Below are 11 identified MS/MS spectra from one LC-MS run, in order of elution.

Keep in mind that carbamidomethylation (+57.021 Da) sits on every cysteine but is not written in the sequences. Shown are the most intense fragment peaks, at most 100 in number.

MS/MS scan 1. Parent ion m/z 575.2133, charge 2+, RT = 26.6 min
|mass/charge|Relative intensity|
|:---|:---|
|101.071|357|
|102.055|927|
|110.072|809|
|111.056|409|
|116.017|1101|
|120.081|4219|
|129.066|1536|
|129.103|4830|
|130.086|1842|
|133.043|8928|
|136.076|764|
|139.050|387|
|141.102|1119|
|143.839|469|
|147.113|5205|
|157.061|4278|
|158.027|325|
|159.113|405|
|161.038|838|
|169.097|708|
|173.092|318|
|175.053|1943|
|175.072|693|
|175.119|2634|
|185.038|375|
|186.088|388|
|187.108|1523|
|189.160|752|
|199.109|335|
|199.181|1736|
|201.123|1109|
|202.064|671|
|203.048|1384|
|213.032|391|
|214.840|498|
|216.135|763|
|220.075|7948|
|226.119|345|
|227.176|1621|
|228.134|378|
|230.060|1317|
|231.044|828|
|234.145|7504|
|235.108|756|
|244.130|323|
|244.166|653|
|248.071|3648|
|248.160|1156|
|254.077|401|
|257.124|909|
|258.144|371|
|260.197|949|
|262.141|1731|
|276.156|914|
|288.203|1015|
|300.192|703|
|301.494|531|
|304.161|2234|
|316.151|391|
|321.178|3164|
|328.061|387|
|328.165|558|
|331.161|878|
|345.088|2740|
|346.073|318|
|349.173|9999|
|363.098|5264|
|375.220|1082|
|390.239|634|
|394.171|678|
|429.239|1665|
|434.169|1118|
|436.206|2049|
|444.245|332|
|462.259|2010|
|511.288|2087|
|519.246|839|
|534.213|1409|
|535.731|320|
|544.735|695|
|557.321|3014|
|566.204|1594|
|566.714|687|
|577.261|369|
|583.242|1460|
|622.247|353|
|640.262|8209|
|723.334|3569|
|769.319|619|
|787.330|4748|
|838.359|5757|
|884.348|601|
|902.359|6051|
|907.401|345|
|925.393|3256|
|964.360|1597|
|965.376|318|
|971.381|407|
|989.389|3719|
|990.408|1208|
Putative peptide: CSDFGM(+15.99)DSSK [very strong, 99%]
Modified residues: oxidation on M6
Monoisotopic mass: 1148.4114 Da
Mass error: +0.5 ppm
Species: Gallus gallus
Ion assignments:
120.081: imm(F)
129.103: y1-H2O+
130.086: y1-NH3+
133.043: a1+
147.113: y1+
157.061: int. SS-H2O
175.072: int. SS
216.135: y2-H2O+
220.075: a2+
230.060: b2-H2O+
234.145: y2+
248.071: b2+
321.178: y3+
345.088: b3-H2O+
363.098: b3+
394.171: y7++
436.206: y4+
519.246: y5-CH4SO+
566.204: prec-H2O++
583.242: y5+
622.247: y6-H2O+
640.262: y6+
723.334: y7-CH4SO+
769.319: y7-H2O+
787.330: y7+
838.359: y8-CH4SO+
884.348: y8-H2O+
902.359: y8+
925.393: y9-CH4SO+
971.381: y9-H2O+
989.389: y9+

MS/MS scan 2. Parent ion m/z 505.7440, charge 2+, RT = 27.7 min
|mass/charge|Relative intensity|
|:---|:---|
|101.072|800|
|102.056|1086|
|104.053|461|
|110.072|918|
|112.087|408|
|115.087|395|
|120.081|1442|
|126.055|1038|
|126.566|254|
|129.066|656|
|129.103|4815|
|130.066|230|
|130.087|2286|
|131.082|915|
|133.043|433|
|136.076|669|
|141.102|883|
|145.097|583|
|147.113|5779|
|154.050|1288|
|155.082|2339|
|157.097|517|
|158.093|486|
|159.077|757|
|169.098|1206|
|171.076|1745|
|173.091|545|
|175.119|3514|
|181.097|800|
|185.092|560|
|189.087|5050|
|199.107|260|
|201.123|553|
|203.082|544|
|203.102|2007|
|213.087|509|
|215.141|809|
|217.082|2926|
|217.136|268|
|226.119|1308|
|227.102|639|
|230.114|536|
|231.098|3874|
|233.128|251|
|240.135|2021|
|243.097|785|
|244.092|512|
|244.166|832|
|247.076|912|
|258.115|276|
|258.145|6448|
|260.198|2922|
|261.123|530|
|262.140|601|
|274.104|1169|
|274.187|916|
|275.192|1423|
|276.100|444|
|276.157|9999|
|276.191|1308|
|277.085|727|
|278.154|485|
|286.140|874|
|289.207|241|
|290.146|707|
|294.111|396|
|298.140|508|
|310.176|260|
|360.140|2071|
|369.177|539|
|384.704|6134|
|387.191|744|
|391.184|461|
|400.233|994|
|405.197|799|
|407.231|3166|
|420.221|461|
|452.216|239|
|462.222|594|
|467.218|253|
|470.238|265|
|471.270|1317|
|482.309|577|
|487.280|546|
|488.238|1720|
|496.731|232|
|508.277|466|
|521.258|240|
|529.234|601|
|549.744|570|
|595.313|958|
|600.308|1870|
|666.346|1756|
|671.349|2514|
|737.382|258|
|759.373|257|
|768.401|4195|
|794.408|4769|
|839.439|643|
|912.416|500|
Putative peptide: SEGAASTPYK [very strong, 99%]
Modified residues: none
Monoisotopic mass: 1009.4716 Da
Mass error: +1.8 ppm
Species: Gallus gallus
Ion assignments:
102.056: imm(E)
129.103: y1-H2O+
130.087: y1-NH3+
136.076: imm(Y)
147.113: y1+
189.087: a2+
217.082: b2+
230.114: int. AAS
274.104: b3+
286.140: int. STP
310.176: y2+
407.231: y3+
508.277: y4+
595.313: y5+
666.346: y6+
737.382: y7+
794.408: y8+
Further peaks fit a co-eluting peptide: ATAPAEAPQR/2 at m/z 506.26, with b2+ 173.091, y1+ 175.119, y3+ 400.233, y4+ 471.270, y5+ 600.308, y6+ 671.349, y7+ 768.401, y8+ 839.439

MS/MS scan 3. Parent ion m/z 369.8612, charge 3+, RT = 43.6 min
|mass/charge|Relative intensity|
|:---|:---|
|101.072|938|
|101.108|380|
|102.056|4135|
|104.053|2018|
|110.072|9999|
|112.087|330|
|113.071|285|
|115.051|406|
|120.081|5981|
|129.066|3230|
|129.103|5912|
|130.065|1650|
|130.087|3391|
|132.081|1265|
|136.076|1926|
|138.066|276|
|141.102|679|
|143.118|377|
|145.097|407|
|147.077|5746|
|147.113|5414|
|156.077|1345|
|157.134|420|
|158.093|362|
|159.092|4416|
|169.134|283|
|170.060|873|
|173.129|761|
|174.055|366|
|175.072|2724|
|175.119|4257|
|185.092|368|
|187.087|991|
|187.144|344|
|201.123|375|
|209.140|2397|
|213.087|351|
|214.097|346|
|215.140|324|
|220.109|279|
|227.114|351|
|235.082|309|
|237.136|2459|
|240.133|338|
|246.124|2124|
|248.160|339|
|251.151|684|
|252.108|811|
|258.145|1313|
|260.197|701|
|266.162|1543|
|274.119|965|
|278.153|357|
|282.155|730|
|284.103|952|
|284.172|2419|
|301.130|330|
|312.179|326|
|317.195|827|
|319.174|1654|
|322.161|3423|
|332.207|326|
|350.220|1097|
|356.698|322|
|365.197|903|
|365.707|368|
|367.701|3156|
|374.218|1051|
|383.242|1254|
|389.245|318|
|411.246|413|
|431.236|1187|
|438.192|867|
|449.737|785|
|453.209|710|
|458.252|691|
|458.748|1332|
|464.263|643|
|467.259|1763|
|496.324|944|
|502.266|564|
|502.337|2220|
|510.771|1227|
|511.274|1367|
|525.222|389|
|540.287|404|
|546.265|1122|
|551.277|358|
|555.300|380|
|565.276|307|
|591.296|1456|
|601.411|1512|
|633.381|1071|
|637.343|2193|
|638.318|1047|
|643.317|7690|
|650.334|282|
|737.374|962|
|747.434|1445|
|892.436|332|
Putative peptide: SSWNHIVHK [very strong, 99%]
Modified residues: none
Monoisotopic mass: 1106.5621 Da
Mass error: -0.3 ppm
Species: Gallus gallus
Ion assignments:
101.108: imm(K)
110.072: imm(H)
129.103: y1-H2O+
130.087: y1-NH3+
147.077: a2+
147.113: y1+
159.092: imm(W)
175.072: b2+
266.162: y2-H2O+
284.172: y2+
317.195: y5++
350.220: int. HIV
365.707: y6-NH3++
374.218: y6++
383.242: y3+
438.192: int. WNH
458.748: y7-NH3++
464.263: int. NHIV
467.259: y7++
496.324: y4+
502.266: y8-NH3++
510.771: y8++
511.274: y8++ iso1
525.222: int. SWNH
551.277: int. WNHI
633.381: y5+
747.434: y6+

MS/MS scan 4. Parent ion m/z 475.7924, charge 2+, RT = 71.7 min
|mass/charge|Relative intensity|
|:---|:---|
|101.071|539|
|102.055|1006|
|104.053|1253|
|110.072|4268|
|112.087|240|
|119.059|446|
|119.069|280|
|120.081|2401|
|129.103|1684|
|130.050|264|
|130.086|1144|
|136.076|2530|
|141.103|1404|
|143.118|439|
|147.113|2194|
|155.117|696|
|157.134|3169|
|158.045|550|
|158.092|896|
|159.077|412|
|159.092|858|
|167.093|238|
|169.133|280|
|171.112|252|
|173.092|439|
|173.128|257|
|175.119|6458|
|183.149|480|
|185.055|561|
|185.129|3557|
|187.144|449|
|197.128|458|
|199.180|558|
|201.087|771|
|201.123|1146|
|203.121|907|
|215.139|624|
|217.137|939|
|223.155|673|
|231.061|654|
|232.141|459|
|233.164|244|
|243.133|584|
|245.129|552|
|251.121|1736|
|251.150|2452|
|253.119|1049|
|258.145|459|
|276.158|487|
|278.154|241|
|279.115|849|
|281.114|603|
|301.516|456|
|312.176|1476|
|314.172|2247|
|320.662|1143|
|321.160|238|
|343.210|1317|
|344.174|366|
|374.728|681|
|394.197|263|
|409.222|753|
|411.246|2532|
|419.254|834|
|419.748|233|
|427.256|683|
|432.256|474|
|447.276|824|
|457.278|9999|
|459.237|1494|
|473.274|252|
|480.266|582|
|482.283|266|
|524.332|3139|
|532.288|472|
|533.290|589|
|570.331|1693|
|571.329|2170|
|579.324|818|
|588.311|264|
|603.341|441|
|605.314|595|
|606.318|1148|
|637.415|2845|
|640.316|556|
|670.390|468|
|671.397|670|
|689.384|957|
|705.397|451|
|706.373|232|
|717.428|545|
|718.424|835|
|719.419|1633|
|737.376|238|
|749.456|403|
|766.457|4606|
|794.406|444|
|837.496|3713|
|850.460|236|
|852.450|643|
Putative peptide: IAELIVHR [very strong, 99%]
Modified residues: none
Monoisotopic mass: 949.5709 Da
Mass error: -0.7 ppm
Ion assignments:
102.055: imm(E)
110.072: imm(H)
112.087: imm(R-NH3)
157.134: a2+
158.092: y1-NH3+
175.119: y1+
185.129: b2+
312.176: y2+
314.172: b3+
374.728: y6-H2O++
411.246: y3+
419.254: y7++
427.256: b4+
524.332: y4+
637.415: y5+
766.457: y6+
837.496: y7+

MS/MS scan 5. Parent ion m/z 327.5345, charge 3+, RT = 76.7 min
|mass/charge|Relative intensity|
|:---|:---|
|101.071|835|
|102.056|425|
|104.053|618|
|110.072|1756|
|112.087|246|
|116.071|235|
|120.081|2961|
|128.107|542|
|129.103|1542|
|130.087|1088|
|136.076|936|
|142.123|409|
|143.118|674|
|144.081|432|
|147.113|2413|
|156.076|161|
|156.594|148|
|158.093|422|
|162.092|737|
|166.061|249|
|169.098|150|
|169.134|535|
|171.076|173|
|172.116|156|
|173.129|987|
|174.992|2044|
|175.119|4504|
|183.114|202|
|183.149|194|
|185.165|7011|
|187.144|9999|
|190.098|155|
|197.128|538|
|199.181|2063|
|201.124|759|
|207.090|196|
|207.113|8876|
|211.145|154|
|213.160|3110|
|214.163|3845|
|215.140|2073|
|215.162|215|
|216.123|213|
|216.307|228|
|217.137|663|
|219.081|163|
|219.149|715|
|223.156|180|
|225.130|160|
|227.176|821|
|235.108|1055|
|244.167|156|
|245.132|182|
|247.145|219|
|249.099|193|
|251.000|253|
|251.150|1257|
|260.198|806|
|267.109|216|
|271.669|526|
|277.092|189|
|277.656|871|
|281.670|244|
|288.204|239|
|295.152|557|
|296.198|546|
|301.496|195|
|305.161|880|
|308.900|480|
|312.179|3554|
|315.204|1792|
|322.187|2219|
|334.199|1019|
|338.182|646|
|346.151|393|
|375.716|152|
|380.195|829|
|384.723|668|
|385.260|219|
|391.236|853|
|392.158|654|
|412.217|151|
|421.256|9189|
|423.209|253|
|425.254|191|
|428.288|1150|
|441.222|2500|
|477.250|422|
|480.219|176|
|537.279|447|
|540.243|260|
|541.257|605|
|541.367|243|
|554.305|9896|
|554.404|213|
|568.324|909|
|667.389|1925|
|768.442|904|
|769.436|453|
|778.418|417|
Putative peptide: LVTILEHR [very strong, 99%]
Modified residues: none
Monoisotopic mass: 979.5815 Da
Mass error: +0.2 ppm
Ion assignments:
102.056: imm(E)
110.072: imm(H)
112.087: imm(R-NH3)
156.594: y2++
158.093: y1-NH3+
175.119: y1+
185.165: a2+
213.160: b2+
277.656: y4++
295.152: y2-NH3+
296.198: b3-H2O+
312.179: y2+
334.199: y5++
375.716: y6-H2O++
380.195: int. LEH
384.723: y6++
423.209: y3-H2O+
425.254: y7-H2O++
441.222: y3+
537.279: y4-NH3+
554.305: y4+
667.389: y5+
768.442: y6+

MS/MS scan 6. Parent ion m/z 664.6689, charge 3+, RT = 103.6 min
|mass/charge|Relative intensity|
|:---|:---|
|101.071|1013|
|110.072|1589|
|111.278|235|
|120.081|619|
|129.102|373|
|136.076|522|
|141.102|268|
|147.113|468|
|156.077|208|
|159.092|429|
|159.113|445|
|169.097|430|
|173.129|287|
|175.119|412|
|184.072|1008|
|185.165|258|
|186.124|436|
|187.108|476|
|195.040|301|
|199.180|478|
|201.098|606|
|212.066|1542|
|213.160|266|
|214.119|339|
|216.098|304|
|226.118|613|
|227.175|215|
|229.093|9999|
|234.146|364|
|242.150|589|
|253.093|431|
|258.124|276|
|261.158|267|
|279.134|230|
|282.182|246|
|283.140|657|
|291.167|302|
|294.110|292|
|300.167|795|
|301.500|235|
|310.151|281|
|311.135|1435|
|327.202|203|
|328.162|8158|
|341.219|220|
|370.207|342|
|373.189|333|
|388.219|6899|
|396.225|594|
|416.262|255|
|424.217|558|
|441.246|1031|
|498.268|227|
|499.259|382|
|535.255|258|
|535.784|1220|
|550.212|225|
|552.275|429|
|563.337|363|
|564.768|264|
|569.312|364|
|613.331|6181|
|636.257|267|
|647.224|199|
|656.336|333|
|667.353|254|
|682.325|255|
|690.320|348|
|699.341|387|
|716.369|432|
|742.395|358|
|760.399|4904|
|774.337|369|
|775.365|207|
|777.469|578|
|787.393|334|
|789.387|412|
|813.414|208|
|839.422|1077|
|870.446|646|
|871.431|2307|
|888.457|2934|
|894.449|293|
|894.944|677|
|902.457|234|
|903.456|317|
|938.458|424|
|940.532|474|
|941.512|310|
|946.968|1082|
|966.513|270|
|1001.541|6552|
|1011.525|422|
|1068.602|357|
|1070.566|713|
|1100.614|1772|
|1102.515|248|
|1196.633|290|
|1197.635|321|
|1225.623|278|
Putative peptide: VSQSQEHQQYITFLQR [strong, 90%]
Modified residues: none
Monoisotopic mass: 1990.9861 Da
Mass error: -0.6 ppm
Species: Gallus gallus
Ion assignments:
101.071: imm(Q)
110.072: imm(H)
120.081: imm(F)
136.076: imm(Y)
159.113: a2+
169.097: b2-H2O+
175.119: y1+
187.108: b2+
416.262: y3+
563.337: y4+
667.353: y10++
777.469: y6+
787.393: y12-NH3++
839.422: y13++
894.449: y14-H2O++
894.944: y14-NH3++
903.456: y14++
938.458: y15-NH3++
940.532: y7+
946.968: y15++
1068.602: y8+
1196.633: y9+
1197.635: y9+ iso1

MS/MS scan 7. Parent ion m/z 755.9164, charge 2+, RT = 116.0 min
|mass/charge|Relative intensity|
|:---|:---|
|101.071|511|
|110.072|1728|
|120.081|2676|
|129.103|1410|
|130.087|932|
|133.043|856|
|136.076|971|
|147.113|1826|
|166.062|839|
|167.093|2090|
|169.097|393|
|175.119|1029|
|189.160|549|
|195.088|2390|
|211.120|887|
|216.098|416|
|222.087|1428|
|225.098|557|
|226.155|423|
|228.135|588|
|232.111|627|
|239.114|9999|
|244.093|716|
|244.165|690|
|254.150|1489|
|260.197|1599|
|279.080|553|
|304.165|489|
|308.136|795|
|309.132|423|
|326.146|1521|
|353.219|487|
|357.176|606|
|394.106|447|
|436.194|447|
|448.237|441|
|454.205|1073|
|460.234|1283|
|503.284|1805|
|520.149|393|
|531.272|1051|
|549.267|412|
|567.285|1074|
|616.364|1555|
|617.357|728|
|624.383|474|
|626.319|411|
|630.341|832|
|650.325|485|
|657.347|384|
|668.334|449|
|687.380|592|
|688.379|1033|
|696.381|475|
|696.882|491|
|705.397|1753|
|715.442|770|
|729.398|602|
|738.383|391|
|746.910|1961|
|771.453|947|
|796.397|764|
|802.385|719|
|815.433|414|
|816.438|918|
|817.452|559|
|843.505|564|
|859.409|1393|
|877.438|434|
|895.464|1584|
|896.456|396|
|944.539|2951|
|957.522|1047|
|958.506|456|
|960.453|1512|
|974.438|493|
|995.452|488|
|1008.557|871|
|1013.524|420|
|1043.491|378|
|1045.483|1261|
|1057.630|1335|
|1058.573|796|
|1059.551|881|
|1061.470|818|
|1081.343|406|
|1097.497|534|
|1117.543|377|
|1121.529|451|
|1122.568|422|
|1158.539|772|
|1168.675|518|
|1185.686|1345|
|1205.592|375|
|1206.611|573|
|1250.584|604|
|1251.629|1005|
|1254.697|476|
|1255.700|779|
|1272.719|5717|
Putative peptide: THSQLTQVINELK [very strong, 99%]
Modified residues: none
Monoisotopic mass: 1509.8151 Da
Mass error: +2.1 ppm
Species: Gallus gallus
Ion assignments:
101.071: imm(Q)
110.072: imm(H)
129.103: y1-H2O+
130.087: y1-NH3+
147.113: y1+
211.120: a2+
216.098: int. SQ
225.098: int. HS
228.135: int. QV
239.114: b2+
244.093: int. NE
260.197: y2+
308.136: b3-H2O+
326.146: b3+
357.176: int. INE
436.194: b4-H2O+
448.237: b8++
454.205: b4+
503.284: y4+
567.285: b5+
616.364: y5+
626.319: b11++
650.325: b6-H2O+
668.334: b6+
696.381: y12-H2O++
696.882: y12-NH3++
705.397: y12++
715.442: y6+
746.910: prec-H2O++
796.397: b7+
843.505: y7+
895.464: b8+
944.539: y8+
1008.557: b9+
1057.630: y9+
1168.675: y10-NH3+
1185.686: y10+
1251.629: b11+
1254.697: y11-H2O+
1255.700: y11-NH3+
1272.719: y11+

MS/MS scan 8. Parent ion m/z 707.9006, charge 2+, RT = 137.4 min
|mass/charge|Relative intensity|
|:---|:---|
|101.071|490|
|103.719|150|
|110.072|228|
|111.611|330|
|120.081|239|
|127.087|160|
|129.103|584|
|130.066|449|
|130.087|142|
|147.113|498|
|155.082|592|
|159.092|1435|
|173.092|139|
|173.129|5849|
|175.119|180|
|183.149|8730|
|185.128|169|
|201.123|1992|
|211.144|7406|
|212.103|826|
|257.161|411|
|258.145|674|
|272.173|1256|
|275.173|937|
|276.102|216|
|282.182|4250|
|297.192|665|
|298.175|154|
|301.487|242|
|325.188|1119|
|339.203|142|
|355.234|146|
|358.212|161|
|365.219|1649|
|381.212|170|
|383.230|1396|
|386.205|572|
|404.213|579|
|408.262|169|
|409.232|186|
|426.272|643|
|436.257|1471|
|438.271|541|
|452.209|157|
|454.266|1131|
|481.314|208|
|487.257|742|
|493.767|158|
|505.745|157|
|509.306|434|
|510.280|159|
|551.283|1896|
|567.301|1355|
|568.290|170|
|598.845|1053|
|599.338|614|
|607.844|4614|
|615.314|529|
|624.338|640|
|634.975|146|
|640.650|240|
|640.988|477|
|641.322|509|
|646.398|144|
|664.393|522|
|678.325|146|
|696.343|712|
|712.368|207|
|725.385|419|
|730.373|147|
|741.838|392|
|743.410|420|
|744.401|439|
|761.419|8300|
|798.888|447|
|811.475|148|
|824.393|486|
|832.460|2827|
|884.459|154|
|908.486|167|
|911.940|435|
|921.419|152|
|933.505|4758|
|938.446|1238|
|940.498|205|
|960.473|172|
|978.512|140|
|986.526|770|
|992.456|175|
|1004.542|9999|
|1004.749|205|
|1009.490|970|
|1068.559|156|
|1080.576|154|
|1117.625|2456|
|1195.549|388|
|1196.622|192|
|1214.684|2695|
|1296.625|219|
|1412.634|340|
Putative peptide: TVPLATAPIFEQK [very strong, 99%]
Modified residues: none
Monoisotopic mass: 1413.7868 Da
Mass error: -0.1 ppm
Species: Gallus gallus
Ion assignments:
101.071: imm(Q)
120.081: imm(F)
129.103: y1-H2O+
130.087: y1-NH3+
147.113: y1+
155.082: int. AT-H2O
173.092: int. AT
173.129: a2+
183.149: int. PL-CO
185.128: int. LA
201.123: b2+
211.144: int. PL
257.161: y2-H2O+
258.145: y2-NH3+
275.173: y2+
282.182: int. PLA
298.175: b3+
358.212: int. PIF
381.212: y6++
383.230: int. PLAT
386.205: y3-H2O+
404.213: y3+
454.266: int. PLATA
487.257: int. PIFE
493.767: y9-H2O++
551.283: y4+
598.845: y11-H2O++
607.844: y11++
615.314: int. PIFEQ
743.410: y6-H2O+
744.401: y6-NH3+
761.419: y6+
832.460: y7+
933.505: y8+
986.526: y9-H2O+
1004.542: y9+
1117.625: y10+
1214.684: y11+
Further peaks fit a co-eluting peptide: LSPGGLLADTWANQEGTHPR/3 at m/z 707.36, with y1+ 175.119, y2+ 272.173, y3+ 409.232, y4+ 510.280, y5+ 567.301, y6+ 696.343, y8+ 938.446

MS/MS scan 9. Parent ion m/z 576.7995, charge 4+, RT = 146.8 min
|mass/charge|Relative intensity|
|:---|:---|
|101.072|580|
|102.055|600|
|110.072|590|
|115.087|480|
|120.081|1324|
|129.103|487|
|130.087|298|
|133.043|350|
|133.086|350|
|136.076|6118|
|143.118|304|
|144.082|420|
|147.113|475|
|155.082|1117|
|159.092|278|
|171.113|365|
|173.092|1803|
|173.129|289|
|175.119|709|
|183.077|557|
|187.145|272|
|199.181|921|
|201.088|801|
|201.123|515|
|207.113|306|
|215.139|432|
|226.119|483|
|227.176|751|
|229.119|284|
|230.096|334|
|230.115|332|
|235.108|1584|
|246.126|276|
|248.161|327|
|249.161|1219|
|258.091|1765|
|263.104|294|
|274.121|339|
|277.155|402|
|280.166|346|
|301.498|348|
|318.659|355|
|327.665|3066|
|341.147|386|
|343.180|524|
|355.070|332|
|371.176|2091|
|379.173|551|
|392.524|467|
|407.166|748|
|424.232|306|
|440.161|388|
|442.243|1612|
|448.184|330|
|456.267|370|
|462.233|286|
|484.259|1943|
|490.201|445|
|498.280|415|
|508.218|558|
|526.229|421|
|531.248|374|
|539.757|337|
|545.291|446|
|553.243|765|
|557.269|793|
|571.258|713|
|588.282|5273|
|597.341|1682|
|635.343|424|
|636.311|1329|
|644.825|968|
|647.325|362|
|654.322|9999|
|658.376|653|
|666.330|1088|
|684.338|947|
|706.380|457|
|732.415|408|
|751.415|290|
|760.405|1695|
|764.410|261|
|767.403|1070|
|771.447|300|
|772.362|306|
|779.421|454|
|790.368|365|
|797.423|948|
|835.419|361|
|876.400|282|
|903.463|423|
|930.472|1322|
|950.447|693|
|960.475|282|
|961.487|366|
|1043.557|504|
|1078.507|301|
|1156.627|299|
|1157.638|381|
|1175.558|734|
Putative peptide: DFQGLTQIIIPQDEAHSHVR [very strong, 99%]
Modified residues: none
Monoisotopic mass: 2303.1658 Da
Mass error: +1.3 ppm
Species: Gallus gallus
Ion assignments:
101.072: imm(Q)
102.055: imm(E)
110.072: imm(H)
120.081: imm(F)
175.119: y1+
235.108: a2+
263.104: b2+
341.147: int. PQD
392.524: y10+++
448.184: b4+
498.280: y4+
531.248: y9-NH3++
539.757: y9++
588.282: y10++
635.343: y5+
636.311: y11-NH3++
644.825: y11++
706.380: y6+
772.362: b7-H2O+
790.368: b7+
835.419: y7+
903.463: b8+
950.447: y8+
1078.507: y9+
1175.558: y10+
Further peaks fit a co-eluting peptide: EAPCILIYIPDGHTK/3 at m/z 576.30, with y1+ 147.113, b2+ 201.088, y2+ 248.161, y4+ 442.243, y5+ 557.269, b5+ 571.258, y6+ 654.322, b6+ 684.338, y7+ 767.403, b7+ 797.423, y8+ 930.472, y9+ 1043.557

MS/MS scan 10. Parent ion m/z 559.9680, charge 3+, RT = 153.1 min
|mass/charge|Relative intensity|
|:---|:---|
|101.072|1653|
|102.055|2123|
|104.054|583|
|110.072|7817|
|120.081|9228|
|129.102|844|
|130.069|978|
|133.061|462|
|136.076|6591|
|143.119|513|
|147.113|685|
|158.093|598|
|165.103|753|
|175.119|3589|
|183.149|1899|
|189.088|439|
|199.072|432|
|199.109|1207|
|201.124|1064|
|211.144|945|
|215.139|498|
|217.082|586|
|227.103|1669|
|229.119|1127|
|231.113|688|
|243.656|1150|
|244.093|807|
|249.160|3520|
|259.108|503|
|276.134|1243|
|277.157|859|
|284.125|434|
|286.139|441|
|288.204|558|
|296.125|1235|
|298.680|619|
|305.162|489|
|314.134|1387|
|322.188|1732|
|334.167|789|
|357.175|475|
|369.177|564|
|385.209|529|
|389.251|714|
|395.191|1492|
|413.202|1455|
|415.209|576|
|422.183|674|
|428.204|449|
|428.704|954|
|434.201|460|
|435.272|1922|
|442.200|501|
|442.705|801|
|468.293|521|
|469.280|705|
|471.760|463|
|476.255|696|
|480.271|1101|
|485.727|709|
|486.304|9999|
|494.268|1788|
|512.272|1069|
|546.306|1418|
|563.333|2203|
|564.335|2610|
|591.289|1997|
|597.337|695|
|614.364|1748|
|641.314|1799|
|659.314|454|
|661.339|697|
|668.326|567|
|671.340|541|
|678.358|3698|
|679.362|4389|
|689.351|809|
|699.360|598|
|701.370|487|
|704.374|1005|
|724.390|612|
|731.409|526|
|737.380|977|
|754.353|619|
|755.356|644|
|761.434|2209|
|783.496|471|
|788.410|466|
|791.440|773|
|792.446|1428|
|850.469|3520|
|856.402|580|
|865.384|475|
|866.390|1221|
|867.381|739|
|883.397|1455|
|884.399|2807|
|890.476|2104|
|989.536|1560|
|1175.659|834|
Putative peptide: YLPESVVEFQPTLR [very strong, 99%]
Modified residues: none
Monoisotopic mass: 1676.8774 Da
Mass error: +2.9 ppm
Ion assignments:
101.072: imm(Q)
102.055: imm(E)
120.081: imm(F)
136.076: imm(Y)
158.093: y1-NH3+
175.119: y1+
243.656: y4++
249.160: a2+
277.157: b2+
288.204: y2+
296.125: int. PES-H2O
298.680: y5-H2O++
314.134: int. PES
389.251: y3+
413.202: int. PESV
468.293: y4-H2O+
469.280: y4-NH3+
486.304: y4+
512.272: int. PESVV
597.337: y5-NH3+
614.364: y5+
641.314: int. PESVVE
671.340: b6-H2O+
689.351: b6+
701.370: y12++
761.434: y6+
788.410: b7+
890.476: y7+
989.536: y8+
1175.659: y10+

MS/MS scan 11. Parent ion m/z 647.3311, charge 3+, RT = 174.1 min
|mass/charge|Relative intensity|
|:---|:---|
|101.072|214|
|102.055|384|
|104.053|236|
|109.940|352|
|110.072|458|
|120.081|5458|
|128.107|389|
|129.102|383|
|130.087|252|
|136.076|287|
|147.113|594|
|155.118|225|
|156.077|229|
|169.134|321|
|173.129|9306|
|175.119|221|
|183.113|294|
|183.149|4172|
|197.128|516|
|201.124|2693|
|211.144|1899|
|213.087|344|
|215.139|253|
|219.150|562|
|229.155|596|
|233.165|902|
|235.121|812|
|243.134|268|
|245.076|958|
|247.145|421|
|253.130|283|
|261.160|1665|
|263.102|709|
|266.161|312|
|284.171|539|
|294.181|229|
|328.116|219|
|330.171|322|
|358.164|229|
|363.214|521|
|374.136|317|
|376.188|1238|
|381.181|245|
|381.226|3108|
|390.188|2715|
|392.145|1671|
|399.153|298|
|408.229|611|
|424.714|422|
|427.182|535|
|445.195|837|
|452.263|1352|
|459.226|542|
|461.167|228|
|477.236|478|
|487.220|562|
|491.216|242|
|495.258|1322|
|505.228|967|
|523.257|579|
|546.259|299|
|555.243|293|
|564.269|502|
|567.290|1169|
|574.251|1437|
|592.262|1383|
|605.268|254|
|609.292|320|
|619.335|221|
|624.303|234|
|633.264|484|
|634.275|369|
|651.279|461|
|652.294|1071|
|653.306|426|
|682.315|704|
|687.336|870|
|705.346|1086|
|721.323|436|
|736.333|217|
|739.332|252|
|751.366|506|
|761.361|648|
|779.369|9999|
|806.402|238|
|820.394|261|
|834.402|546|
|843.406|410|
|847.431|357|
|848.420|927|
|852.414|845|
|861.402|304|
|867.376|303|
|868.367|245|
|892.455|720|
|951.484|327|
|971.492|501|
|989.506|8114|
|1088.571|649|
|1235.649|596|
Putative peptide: SIEDFIFVPLPDDAPHK [very strong, 99%]
Modified residues: none
Monoisotopic mass: 1938.9727 Da
Mass error: -0.6 ppm
Ion assignments:
102.055: imm(E)
110.072: imm(H)
120.081: imm(F)
129.102: y1-H2O+
130.087: y1-NH3+
147.113: y1+
169.134: int. VP-CO
173.129: a2+
183.113: b2-H2O+
183.149: int. PL-CO
197.128: int. VP
201.124: b2+
211.144: int. PL
213.087: int. PD
215.139: int. IE-CO
219.150: int. FV-CO
233.165: int. FI-CO
235.121: int. PH
243.134: int. IE
245.076: int. ED
247.145: int. FV
261.160: int. FI
263.102: int. DF
266.161: y2-H2O+
284.171: y2+
328.116: int. PDD
330.171: b3+
358.164: int. IED
363.214: y3-H2O+
374.136: int. EDF-H2O
376.188: int. DFI
381.181: y7-H2O++
381.226: y3+
390.188: y7++
392.145: int. EDF
399.153: int. PDDA
408.229: int. FIF
427.182: b4-H2O+
445.195: b4+
452.263: y4+
495.258: y9++
505.228: int. IEDF
523.257: int. DFIF
564.269: a5+
567.290: y5+
574.251: b5-H2O+
592.262: b5+
609.292: int. PLPDDA
633.264: int. PDDAPH
682.315: y6+
687.336: b6-H2O+
705.346: b6+
761.361: y7-H2O+
779.369: y7+
834.402: b7-H2O+
852.414: b7+
892.455: y8+
951.484: b8+
971.492: y9-H2O+
989.506: y9+
1088.571: y10+
1235.649: y11+

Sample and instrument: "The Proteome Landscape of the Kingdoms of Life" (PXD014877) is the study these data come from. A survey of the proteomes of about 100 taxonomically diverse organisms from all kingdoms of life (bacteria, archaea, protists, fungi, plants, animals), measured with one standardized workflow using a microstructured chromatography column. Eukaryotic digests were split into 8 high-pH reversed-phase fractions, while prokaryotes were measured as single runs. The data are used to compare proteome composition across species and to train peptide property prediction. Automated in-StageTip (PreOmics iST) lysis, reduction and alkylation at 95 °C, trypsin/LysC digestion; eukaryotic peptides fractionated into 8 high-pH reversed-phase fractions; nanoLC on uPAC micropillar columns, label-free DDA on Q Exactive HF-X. enzyme=trypsin. Fragmented using HCD.